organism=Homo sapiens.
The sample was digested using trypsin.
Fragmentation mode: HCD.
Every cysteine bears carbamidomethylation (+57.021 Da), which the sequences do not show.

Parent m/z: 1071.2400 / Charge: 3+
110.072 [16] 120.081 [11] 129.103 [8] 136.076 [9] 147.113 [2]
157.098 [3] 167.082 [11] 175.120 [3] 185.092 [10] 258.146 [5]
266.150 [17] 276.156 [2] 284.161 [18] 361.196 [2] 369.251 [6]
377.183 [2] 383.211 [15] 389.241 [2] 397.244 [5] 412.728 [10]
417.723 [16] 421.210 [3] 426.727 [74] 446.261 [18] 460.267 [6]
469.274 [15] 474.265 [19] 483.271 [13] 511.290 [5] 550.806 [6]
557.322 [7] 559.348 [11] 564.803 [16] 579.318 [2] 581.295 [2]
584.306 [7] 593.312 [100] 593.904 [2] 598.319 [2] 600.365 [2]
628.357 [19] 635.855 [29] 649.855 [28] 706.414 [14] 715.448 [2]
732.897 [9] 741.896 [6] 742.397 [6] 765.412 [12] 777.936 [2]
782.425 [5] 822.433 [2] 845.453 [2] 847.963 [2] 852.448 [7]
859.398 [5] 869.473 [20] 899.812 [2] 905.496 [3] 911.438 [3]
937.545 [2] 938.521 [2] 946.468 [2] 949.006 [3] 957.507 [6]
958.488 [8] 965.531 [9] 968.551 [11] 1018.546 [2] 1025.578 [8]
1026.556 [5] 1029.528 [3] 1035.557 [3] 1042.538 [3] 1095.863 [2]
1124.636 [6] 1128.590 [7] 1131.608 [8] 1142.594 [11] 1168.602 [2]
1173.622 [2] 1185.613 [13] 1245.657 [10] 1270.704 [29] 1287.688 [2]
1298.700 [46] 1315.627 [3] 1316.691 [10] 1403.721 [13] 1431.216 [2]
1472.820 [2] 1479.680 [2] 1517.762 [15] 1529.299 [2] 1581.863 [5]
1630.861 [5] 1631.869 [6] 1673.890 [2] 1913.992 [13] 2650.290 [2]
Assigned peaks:
- 147.113: y1 +K
- 276.156: y2 +E
- 389.241: y3 +L
- 446.261: y4 +G
- 559.348: y5 +L
- 706.414: y6 +F
- 869.473: y7 +Y
- 968.551: y8 +V
- 1131.608: y9 +Y
- 1245.657: y10 +N
- 1316.691: y11 +A
- 1403.721: y12 +S
- 1517.762: y13 +N
- 1630.861: y14 +I
- 1913.992: y17 +PSV
- 957.507: y17++
- 361.196: b3 +RGF
- 557.322: b5 +PV
- 628.357: b6 +A
- 765.412: b7 +H
- 383.211: b7++
- 852.448: b8 +S
- 426.727: b8++
- 965.531: b9 +I
- 483.271: b9++
- 1128.590: b10 +Y
- 564.803: b10++
- 1185.613: b11 +G
- 593.312: b11++
- 1298.700: b12 +I
- 649.855: b12++
- 741.896: b14++ +PS
- 1581.863: b15 +V
- 847.963: b16++ +I
- 129.103: y1-H2O
- 258.146: y2-H2O
- 949.006: y17-NH3++
- 417.723: b8-H2O++
- 474.265: b9-H2O++
- 1168.602: b11-NH3
- 584.306: b11-H2O++
- 732.897: b14-H2O++
- 782.425: b15-H2O++
- 600.365: a6
- 1270.704: a12
- 157.098: internal PS-CO
- 167.082: internal PS-H2O
- 185.092: internal PS
- 266.150: internal PSV-H2O
- 284.161: internal PSV
- 377.183: internal NYV
- 397.244: internal IPSV
- 421.210: internal SIYG
- 511.290: internal PSVIN
- 598.319: internal PSVINS
- 110.072: imm. H
- 120.081: imm. F
- 136.076: imm. Y
- 742.397: b14++ M+1
- 1631.869: y14 M+1
First choice: RGFPVAHSIYGIPSVINSANYVYFLGLEK
Estimated probability: 99%
PTMs: none | Precursor mass error: +3.6 ppm | Matched intensity: 81% | Backbone bonds with an ion: 24 of 28 | Neutral mass: 3210.698 Da